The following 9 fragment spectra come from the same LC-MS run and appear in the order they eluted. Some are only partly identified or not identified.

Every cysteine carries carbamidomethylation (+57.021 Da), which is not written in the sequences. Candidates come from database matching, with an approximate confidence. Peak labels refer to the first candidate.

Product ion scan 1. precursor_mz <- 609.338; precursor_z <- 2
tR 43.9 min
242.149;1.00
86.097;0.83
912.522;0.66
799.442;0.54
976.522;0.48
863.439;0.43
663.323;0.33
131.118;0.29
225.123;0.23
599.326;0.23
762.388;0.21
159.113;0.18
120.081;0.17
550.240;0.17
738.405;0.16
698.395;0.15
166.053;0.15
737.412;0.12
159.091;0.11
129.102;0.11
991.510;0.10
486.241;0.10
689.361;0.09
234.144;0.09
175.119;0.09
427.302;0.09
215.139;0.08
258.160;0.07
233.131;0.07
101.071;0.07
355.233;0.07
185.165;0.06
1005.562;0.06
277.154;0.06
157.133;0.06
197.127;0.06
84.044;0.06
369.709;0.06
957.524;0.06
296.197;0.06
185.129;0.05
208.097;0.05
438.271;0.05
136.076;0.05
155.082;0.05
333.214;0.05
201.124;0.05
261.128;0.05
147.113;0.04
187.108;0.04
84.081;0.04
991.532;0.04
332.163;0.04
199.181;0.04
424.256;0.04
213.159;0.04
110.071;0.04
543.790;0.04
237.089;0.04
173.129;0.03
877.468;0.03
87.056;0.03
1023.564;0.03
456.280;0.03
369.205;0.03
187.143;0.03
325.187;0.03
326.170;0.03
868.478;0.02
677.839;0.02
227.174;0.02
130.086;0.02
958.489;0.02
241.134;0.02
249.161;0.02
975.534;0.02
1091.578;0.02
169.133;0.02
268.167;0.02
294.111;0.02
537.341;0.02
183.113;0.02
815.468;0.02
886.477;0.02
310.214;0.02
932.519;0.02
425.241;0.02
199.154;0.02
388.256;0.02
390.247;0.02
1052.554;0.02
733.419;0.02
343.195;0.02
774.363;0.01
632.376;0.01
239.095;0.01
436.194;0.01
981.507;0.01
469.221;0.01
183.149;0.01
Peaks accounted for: no assignments
Sequence: no peptide assigned

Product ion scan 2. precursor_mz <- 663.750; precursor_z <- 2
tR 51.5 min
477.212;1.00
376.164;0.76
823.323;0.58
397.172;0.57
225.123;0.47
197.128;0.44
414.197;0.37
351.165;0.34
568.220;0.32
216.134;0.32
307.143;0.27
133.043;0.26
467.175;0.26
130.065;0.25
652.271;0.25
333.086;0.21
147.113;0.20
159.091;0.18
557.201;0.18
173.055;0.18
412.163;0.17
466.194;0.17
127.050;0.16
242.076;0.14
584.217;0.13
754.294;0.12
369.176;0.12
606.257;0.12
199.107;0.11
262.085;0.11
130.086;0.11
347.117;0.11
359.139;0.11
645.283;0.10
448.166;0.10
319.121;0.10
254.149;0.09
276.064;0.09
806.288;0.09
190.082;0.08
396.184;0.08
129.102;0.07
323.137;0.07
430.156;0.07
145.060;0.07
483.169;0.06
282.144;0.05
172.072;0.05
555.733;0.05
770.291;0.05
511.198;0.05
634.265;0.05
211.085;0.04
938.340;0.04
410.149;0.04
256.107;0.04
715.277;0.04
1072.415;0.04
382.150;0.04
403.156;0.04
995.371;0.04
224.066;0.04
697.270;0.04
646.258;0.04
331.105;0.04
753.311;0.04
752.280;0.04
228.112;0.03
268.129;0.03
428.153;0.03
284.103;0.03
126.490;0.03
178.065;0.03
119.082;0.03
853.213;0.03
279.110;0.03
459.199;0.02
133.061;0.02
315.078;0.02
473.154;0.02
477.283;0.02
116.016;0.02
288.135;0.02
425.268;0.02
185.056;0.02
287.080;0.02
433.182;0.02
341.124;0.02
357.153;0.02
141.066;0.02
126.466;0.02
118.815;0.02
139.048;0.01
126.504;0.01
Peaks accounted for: no assignments
Sequence: no reliable match

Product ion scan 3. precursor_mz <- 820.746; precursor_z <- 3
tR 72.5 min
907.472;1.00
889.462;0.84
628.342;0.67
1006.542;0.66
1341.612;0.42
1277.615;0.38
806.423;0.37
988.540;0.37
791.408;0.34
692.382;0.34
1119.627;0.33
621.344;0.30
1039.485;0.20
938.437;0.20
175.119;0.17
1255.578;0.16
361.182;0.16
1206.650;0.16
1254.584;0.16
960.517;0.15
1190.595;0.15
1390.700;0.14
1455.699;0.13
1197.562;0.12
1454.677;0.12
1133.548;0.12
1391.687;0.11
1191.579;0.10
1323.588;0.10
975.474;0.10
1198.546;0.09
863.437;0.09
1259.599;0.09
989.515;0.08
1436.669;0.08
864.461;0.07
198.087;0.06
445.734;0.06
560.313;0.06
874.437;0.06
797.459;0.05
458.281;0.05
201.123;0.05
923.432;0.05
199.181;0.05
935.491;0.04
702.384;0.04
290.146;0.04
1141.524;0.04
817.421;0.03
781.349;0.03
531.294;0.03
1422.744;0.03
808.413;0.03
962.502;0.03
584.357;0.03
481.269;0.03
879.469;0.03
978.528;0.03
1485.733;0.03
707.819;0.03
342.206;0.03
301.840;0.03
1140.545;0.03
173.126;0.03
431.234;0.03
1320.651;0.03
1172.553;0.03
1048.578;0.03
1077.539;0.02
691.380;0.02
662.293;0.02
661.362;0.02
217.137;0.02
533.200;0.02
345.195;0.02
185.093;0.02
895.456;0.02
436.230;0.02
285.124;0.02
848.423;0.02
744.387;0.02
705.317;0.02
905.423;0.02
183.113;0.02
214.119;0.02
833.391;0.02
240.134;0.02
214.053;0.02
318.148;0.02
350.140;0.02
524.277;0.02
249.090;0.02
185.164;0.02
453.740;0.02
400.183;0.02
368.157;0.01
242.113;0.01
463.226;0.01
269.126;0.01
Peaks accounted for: no assignments
Sequence: unknown

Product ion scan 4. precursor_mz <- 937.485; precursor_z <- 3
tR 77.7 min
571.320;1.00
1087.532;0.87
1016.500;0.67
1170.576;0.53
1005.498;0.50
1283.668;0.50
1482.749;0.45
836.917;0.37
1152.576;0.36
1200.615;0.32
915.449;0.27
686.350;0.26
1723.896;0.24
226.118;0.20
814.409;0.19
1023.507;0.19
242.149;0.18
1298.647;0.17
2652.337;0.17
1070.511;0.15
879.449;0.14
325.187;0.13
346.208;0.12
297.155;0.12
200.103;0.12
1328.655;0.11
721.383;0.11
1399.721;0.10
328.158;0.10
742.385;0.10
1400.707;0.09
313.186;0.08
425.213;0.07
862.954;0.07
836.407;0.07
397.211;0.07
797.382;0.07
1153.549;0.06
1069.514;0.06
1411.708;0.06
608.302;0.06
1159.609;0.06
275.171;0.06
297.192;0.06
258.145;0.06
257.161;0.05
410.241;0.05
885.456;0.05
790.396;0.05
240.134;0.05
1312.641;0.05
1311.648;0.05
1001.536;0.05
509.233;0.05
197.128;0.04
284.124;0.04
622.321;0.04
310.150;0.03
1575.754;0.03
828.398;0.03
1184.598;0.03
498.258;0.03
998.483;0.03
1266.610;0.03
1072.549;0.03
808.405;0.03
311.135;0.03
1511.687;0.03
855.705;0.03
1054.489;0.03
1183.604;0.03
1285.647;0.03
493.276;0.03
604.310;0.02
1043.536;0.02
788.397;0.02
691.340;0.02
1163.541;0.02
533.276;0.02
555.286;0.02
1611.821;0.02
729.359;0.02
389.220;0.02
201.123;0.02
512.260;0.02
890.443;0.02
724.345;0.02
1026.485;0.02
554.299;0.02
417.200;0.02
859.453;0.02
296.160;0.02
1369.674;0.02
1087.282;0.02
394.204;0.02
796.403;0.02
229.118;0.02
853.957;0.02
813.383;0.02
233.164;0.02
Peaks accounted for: no assignments
Sequence: no peptide assigned

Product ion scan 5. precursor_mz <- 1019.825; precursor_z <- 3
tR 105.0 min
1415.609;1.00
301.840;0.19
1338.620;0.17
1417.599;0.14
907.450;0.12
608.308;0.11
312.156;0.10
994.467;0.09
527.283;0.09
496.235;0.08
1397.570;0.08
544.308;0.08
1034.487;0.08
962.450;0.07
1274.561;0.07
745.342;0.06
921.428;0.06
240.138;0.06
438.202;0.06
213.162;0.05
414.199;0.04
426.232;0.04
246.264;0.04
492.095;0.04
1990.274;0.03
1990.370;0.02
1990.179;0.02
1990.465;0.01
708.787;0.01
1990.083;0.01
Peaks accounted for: no assignments
Sequence: unidentified
Some peaks fit a peptide that may have been co-isolated: VINEAPTQVM(ox)DIFVFGEGTSGELGLGSM(ox)K, 3+, precursor 1020.16. Ions: b2 213.162, y4 438.202, b5 527.283, y6 608.308, y9 907.450, y14 1338.620

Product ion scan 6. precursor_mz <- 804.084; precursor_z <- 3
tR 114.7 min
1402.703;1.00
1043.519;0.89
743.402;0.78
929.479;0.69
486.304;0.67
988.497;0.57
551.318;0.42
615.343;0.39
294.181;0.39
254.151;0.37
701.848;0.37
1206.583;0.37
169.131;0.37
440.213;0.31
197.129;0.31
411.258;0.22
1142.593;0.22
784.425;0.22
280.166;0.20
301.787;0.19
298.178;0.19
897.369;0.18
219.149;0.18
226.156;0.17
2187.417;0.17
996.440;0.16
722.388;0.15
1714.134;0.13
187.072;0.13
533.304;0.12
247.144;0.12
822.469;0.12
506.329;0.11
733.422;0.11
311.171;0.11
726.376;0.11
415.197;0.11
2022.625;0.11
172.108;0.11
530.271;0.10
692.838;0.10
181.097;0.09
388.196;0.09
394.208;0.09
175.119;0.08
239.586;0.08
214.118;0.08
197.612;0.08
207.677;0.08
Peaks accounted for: no assignments
Sequence: unassigned
Some peaks fit a peptide that may have been co-isolated: VFWPVNNSPLLVNWQEPTLR, 3+, precursor 803.76. Ions: y1 175.119, b2 247.144, y4 486.304, y5 615.343, y6 743.402, y7 929.479, y9 1142.593

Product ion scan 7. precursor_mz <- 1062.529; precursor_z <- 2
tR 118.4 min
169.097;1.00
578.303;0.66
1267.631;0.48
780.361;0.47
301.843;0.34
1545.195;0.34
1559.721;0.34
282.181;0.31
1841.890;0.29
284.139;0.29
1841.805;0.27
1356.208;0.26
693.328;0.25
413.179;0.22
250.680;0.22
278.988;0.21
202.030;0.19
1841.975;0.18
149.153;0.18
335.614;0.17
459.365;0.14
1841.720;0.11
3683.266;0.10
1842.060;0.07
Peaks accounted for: no assignments
Sequence: not identified

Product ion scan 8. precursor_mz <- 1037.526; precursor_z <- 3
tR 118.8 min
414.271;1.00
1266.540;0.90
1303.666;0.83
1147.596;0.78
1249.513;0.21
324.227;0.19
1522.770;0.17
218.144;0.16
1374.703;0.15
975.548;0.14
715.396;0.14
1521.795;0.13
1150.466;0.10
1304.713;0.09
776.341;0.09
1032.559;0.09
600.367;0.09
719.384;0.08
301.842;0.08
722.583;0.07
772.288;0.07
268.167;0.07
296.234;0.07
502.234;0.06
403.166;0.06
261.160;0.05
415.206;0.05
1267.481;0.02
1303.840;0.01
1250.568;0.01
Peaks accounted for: no assignments
Sequence: unidentified

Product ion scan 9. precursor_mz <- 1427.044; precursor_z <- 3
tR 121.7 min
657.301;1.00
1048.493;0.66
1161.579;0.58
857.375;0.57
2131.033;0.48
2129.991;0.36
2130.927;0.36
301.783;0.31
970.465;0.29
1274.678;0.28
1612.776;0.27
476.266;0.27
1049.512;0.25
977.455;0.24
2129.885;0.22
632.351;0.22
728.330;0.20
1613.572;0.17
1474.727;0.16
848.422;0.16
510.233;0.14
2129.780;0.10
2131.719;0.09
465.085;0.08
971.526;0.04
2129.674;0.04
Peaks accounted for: no assignments
Sequence: unidentified

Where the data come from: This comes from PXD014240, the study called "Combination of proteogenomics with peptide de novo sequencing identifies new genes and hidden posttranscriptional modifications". Sampled organism(s): Sordaria macrospora. Sample conditions: strain: R19027 (wild type); genotype: wild type; genome: PRJNA391581; material: mycelium; time: 7 days; medium: BMM liquid medium; method: trypsin digestion, pH 8. For digestion, trypsin was used.